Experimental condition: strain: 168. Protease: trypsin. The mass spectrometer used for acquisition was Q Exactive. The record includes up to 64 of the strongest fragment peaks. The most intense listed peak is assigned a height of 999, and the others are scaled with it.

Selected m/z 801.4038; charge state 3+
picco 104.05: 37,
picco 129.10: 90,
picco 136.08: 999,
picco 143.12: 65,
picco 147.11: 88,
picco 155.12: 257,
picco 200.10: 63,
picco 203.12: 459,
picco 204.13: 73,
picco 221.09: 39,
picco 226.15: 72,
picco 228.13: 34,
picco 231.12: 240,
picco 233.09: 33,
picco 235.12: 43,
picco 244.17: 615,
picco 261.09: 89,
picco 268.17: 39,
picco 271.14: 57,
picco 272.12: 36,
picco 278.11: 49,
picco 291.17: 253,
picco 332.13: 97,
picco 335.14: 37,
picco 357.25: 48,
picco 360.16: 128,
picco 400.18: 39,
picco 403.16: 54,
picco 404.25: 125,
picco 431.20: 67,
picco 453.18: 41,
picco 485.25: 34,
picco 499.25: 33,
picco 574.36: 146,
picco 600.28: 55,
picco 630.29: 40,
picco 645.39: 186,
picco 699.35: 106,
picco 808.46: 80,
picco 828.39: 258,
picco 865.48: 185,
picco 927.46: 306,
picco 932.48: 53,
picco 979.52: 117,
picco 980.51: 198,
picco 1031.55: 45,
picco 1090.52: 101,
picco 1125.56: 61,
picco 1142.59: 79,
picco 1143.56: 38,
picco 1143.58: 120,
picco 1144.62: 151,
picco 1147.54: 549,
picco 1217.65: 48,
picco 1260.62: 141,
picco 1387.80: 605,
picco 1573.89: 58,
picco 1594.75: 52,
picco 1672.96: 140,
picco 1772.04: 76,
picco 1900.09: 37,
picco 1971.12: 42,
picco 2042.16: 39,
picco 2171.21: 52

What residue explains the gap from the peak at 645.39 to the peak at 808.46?
Difference 163.07, in line with tyrosine (Y) (residue mass 163.06).

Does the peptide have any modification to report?
None.

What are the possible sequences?
AIYHDVEVYGIYNGYAGLISGK [secure]

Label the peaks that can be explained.
129.10: y1-H2O+, 136.08: imm Y, 147.11: y1+, 204.13: y2+, 221.09: internal YG, 278.11: internal YN, 291.17: y3+, 335.14: internal YNG, 404.25: y4+, 485.25: b4+, 574.36: y6+, 600.28: b5+, 645.39: y7+, 699.35: b6+, 808.46: y8+, 828.39: b7+, 865.48: y9+, 927.46: b8+, 979.52: y10+, 1090.52: b9+, 1125.56: y11-NH3+, 1142.59: y11+, 1147.54: b10+, 1260.62: b11+, 1594.75: b14+

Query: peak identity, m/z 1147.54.
Identity of m/z 1147.54: b10+ - the first 10 residues (AIYHDVEVYG), charge 1+.

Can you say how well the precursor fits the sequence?
theoretical_mz=801.4057; error=-2.4 ppm.

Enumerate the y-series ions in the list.
y1, y2, y3, y4, y6, y7, y8, y9, y10 and y11.